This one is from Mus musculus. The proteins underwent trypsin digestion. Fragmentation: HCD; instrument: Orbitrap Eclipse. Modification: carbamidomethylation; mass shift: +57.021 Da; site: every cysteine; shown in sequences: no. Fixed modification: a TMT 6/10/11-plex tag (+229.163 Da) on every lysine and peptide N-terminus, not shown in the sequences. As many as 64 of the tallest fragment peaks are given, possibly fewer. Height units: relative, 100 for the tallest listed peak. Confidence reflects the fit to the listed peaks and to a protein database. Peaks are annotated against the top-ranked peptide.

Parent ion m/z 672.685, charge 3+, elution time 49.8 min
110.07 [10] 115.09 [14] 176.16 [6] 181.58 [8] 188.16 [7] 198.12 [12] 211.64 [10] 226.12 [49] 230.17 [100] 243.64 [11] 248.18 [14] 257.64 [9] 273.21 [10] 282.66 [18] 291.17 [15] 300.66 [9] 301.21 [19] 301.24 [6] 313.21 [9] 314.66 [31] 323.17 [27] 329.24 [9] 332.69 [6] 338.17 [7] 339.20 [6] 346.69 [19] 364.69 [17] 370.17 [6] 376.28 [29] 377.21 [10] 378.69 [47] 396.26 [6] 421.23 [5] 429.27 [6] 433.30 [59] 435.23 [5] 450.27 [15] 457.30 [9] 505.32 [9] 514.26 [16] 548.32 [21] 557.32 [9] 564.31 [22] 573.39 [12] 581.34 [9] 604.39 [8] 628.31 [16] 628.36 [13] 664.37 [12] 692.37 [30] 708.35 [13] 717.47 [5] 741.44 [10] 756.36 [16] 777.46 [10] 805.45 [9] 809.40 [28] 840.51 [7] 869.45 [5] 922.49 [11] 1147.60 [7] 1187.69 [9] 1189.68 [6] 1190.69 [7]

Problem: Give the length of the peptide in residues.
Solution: Residues: 13.

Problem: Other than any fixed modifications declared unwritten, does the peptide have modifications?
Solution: Yes. To report: oxidation on M1.

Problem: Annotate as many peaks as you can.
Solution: y1 +K = 376.28, y2 +G = 433.30, y3 +D = 548.32, y4 +C = 708.35, y5 +T = 809.40, y6 +I = 922.49, y8 +PQ = 1147.60, b1 +M[Oxidation] = 377.21, b2 +H = 514.26, b2 2+ = 257.64, b3 +N = 628.31, b3 2+ = 314.66, b4 +Q = 756.36, b4 2+ = 378.69, b5 +I = 869.45, b5 2+ = 435.23, b2-CH4SO = 450.27, b3-CH4SO = 564.31, b4-CH4SO = 692.37, b4-NH3 2+ = 370.17, b5-CH4SO = 805.45, internal-QIP = 339.20, imm H = 110.07, cleaved tag = 230.17

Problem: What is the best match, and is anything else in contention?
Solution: M[Oxidation]HNQIPQITCDGK
Confidence: firm